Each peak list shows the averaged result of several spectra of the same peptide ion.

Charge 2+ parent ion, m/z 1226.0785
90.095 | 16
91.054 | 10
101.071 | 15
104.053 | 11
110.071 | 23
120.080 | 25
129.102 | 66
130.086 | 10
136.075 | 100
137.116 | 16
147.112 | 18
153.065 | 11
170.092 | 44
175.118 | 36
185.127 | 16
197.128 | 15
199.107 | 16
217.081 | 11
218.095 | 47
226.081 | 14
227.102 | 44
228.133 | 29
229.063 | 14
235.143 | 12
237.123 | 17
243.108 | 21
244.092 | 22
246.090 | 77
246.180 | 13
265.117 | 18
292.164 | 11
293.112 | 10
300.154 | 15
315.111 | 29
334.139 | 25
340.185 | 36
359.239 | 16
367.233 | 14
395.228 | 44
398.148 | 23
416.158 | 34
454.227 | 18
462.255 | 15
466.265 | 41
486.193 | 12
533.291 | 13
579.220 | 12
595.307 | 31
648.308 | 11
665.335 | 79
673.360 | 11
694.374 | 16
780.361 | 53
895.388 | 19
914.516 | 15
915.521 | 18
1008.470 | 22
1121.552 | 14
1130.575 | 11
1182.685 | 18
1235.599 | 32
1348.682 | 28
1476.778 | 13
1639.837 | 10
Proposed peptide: NMSTYVDYKIN[Deamidated]LLDDNQFTR (prob. 0.65); else N[Deamidated]MSTYVDYKINLLDDNQFTR (prob. 0.25)
These differ only in where the modification sits.
From protein: Outer membrane porin C (ompC, P06996); Location: 330-349; Organism: Escherichia coli
Assignments (first sequence): 101.071 (imm Q), 104.053 (imm M), 120.080 (imm F), 136.075 (imm Y), 175.118 (y1), 218.095 (a2), 229.063 (b2-NH3), 246.090 (b2), 315.111 (b3-H2O), 416.158 (b4-H2O), 579.220 (b5-H2O), 648.308 (y5-NH3), 665.335 (y5), 780.361 (y6), 895.388 (y7), 1008.470 (y8), 1121.552 (y9)

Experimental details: Origin (species): Escherichia coli. For these spectra the fragmentation method was HCD.